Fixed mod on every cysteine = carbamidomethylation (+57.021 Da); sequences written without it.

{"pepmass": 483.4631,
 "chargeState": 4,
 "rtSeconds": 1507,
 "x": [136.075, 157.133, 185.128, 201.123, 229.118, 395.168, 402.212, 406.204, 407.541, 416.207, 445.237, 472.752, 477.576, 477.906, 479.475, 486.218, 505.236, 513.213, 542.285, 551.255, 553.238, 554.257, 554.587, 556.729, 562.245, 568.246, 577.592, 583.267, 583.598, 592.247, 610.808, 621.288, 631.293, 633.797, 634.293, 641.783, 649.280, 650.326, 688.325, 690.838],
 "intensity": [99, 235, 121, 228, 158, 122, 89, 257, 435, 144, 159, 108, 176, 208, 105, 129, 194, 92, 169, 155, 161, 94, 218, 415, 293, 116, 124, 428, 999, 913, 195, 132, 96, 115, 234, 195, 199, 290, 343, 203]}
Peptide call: VEQEYVASAMHGDSHDR (strong)
Elemental formula: C79H119N25O30S; Theoretical neutral mass: 1929.8275 Da; Mass error: -2.2 ppm; Matched intensity: 31%; Observed mass: 1929.823 Da; Stretches of unproven order: V1-E2, Q3-E4, A9-R17
Peak annotations: [(136.075, "immonium Y"), (201.123, "a2"), (229.118, "b2"), (395.168, "y11+++"), (486.218, "b4"), (513.213, "y9++"), (556.729, "y10++"), (568.246, "y15+++"), (592.247, "y11++"), (621.288, "a5"), (641.783, "y12++"), (649.280, "b5")]

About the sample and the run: Recorded for this sample: run type: standard. The peptide ions were fragmented by HCD. Origin: chemical peptide synthesis.